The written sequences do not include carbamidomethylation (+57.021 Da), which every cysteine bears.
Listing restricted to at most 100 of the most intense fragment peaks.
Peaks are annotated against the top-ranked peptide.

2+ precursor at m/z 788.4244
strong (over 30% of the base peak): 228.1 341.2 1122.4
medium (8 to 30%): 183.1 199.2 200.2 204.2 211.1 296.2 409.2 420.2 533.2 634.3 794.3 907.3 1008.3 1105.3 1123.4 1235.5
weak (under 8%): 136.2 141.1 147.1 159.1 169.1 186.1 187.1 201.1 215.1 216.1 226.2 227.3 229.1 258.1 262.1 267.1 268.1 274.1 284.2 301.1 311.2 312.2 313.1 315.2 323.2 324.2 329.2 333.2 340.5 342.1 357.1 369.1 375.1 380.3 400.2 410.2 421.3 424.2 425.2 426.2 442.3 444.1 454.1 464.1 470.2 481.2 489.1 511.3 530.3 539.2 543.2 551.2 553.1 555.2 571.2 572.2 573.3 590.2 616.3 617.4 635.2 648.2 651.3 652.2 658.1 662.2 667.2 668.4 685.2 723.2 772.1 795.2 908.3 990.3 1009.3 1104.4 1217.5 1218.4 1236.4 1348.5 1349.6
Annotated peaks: 147.1 (y1), 186.1 (y2-H2O), 187.1 (y2-NH3), 200.2 (a2), 204.2 (y2), 211.1 (b2-NH3), 228.1 (b2), 313.1 (a3), 323.2 (b3-H2O), 324.2 (b3-NH3), 333.2 (y3), 341.2 (b3), 420.2 (y4), 421.3 (y4 13C), 426.2 (a4), 533.2 (y5), 551.2 (b5-NH3), 616.3 (y6-H2O), 634.3 (y6), 635.2 (y6 13C), 651.3 (b6-H2O), 652.2 (b6-NH3), 794.3 (y7), 795.2 (y7 13C), 907.3 (y8), 908.3 (y8 13C), 990.3 (y9-H2O), 1008.3 (y9), 1009.3 (y9 13C), 1104.4 (y10-H2O), 1105.3 (y10-NH3), 1122.4 (y10), 1123.4 (y10 13C), 1217.5 (y11-H2O), 1235.5 (y11), 1236.4 (y11 13C), 1348.5 (y12), 1349.6 (y12 13C)
Leading candidate: LNLINTLCTISEGK
Posterior probability: 99%
Next best: none close
Modified residues: only the fixed ones; Molecular formula: C67H118N18O23S; Monoisotopic mass: 1574.8338 Da; Error: +0.3 ppm; Explained intensity: 66%; Neutral mass: 1574.834 Da; Residues whose order the peaks leave open: L1-N2

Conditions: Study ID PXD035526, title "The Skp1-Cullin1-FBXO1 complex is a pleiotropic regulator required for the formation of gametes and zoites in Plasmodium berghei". Sample species: Plasmodium berghei anka. Formaldehyde-fixed parasites lysed in RIPA, anti-HA magnetic bead immunoprecipitation, on-bead urea reduction/alkylation and trypsin digestion, C18 desalting; nanoLC-ESI-MS/MS DDA on Q Exactive Plus or Orbitrap Fusion Lumos, 90 min C18 gradient. Sample details: strain: ANKA; extract: anti-HA co-immunoprecipitation. Fragment tolerance: 0.5 m/z.